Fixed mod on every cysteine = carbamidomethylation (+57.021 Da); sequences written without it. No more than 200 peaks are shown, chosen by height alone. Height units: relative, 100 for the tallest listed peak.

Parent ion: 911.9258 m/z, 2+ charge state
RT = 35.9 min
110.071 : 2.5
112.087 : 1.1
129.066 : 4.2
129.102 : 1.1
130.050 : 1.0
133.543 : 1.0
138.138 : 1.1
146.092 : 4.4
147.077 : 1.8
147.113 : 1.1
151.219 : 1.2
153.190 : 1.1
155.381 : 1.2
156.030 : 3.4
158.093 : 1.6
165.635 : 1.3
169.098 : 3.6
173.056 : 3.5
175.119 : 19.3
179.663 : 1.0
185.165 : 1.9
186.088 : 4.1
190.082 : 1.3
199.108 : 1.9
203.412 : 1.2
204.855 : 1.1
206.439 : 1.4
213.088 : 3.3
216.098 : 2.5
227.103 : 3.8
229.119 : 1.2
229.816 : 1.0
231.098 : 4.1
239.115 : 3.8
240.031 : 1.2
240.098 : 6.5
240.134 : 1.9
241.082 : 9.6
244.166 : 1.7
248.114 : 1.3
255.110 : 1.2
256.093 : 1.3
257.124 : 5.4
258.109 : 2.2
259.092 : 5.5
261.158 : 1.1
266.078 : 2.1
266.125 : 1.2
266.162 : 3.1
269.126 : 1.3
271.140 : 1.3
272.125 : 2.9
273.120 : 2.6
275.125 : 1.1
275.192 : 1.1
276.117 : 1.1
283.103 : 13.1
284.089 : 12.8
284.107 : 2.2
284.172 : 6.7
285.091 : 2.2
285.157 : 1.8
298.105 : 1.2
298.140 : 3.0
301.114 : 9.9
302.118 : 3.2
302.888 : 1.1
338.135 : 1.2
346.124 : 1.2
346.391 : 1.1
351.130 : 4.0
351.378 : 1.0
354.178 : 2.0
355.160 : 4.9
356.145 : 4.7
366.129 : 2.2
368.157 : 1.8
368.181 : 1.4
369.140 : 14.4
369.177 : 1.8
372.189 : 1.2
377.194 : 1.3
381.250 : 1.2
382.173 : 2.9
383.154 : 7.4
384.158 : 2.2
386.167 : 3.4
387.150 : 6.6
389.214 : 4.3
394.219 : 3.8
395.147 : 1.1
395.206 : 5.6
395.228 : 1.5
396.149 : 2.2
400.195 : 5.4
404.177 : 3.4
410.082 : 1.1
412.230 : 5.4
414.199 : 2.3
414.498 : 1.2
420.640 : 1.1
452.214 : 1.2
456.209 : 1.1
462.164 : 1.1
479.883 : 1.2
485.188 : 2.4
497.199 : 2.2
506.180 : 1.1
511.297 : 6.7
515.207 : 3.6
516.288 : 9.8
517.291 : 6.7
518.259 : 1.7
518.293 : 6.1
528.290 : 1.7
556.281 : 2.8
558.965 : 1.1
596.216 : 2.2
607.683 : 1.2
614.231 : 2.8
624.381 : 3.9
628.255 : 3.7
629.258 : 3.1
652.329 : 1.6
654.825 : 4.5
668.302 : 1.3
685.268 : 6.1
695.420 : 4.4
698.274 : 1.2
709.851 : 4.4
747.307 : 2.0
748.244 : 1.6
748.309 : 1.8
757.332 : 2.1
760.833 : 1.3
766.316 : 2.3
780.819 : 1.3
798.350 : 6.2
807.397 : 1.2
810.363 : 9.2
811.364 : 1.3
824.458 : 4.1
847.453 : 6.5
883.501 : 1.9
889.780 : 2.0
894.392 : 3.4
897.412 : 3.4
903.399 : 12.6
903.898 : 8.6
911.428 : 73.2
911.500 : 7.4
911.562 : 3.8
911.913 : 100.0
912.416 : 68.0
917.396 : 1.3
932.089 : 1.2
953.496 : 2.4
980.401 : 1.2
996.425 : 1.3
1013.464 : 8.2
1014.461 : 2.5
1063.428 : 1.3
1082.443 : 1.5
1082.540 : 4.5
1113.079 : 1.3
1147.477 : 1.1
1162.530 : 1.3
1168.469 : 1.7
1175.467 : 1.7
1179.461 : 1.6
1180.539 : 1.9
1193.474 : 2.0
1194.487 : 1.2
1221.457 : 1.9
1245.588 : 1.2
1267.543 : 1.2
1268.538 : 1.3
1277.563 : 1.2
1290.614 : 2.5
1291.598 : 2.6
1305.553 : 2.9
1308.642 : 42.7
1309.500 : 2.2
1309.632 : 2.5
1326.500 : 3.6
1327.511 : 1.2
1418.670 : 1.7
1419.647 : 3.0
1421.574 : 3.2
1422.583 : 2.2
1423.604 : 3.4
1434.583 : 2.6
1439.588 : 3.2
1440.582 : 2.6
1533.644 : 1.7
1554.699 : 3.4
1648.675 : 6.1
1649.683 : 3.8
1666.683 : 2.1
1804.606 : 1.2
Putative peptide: EEQQPEEEEALVQHK
Probability correct: 99%
Close rivals: none found
Calculated monoisotopic mass: 1821.8381 Da | Share of listed intensity explained: 21%
Peak labels: 110.071 [imm(H)] | 129.102 [y1-H2O] | 147.113 [y1] | 231.098 [a2] | 241.082 [b2-H2O] | 259.092 [b2] | 266.162 [y2-H2O] | 284.172 [y2] | 338.135 [internal PEE-H2O] | 354.178 [internal QQP] | 355.160 [internal QPE] | 356.145 [internal PEE] | 368.157 [internal EQQ-H2O] | 369.140 [b3-H2O] | 386.167 [internal EQQ] | 387.150 [b3] | 394.219 [y3-H2O] | 395.206 [y3-NH3] | 412.230 [y3] | 485.188 [internal PEEE] | 497.199 [b4-H2O] | 511.297 [y4] | 515.207 [b4] | 614.231 [internal PEEEE] | 624.381 [y5] | 654.825 [y11^2] | 685.268 [internal PEEEEA] | 695.420 [y6] | 709.851 [y12-H2O^2] | 824.458 [y7] | 953.496 [y8] | 1082.540 [y9] | 1308.642 [y11]

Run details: The sample under study is from Homo sapiens. Sample details: clinical group: histologically normal; time: adult; material: retina; extract: basic reversed-phase peptide fractionation; method: basic reversed-phase fractionation, LTQ Orbitrap Elite; fraction: 09. Digest: trypsin. Fragmentation = HCD.